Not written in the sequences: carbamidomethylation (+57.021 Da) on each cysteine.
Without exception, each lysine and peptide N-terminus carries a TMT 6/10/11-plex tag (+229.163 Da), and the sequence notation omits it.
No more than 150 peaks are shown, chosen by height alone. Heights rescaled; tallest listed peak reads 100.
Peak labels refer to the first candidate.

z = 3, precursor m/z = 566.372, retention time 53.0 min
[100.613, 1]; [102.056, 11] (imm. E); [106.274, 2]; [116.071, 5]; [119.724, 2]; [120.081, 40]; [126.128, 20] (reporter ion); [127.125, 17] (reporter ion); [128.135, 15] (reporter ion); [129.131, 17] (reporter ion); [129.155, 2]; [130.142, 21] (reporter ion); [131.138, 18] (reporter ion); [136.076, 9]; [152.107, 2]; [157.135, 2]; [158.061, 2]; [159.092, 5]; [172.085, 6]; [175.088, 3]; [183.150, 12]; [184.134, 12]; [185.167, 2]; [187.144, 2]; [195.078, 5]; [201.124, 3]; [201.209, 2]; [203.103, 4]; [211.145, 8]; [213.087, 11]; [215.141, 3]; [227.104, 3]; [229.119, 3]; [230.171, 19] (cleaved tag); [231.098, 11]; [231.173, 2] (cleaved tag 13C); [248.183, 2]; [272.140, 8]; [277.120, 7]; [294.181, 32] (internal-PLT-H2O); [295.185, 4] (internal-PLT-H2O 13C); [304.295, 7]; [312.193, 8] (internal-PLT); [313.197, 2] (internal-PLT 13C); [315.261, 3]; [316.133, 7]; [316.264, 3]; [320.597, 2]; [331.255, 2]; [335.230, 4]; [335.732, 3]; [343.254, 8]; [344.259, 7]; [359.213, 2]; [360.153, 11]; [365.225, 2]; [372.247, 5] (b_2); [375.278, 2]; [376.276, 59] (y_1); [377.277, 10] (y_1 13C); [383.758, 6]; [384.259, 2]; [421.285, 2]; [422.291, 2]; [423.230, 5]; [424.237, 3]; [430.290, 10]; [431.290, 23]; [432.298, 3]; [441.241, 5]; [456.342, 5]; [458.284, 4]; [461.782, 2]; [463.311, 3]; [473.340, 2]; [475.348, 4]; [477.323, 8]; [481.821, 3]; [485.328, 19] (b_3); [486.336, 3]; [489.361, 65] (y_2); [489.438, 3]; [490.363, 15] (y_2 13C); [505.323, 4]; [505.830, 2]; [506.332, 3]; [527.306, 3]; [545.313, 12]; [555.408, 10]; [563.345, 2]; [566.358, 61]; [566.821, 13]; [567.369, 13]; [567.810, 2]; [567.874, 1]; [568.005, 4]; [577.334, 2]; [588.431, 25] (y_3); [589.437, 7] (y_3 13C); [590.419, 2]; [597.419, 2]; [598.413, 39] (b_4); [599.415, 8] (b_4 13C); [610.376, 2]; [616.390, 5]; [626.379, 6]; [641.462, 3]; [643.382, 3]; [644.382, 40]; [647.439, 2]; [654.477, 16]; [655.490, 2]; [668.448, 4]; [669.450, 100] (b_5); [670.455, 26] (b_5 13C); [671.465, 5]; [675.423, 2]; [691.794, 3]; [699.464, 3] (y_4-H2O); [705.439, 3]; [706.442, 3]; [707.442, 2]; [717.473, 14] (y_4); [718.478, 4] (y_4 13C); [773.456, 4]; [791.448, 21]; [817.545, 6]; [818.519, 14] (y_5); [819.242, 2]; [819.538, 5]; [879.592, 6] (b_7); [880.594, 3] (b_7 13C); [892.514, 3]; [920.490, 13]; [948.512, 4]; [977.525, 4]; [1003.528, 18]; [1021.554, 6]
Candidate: AALLAPLTEVIK
Assignment confidence: high
Runners-up: none found
Bond coverage: 9 of 11; Protein's organism: Rattus norvegicus; Order taken from the database: A1-A2, P6-L7

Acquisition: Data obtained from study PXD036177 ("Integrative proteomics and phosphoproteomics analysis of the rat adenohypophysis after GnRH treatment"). Sample source (organism): Rattus norvegicus. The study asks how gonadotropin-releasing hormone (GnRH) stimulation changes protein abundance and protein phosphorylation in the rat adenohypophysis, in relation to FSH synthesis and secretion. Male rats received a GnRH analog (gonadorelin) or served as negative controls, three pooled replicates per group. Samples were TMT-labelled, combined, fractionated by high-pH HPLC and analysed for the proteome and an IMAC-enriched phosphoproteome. Conditions of this sample: material: adenohypophysis; multiplexed conditions: negative control and GnRH (gonadorelin) treated. Protease: trypsin. Fragmentation: HCD; instrument: Q Exactive HF.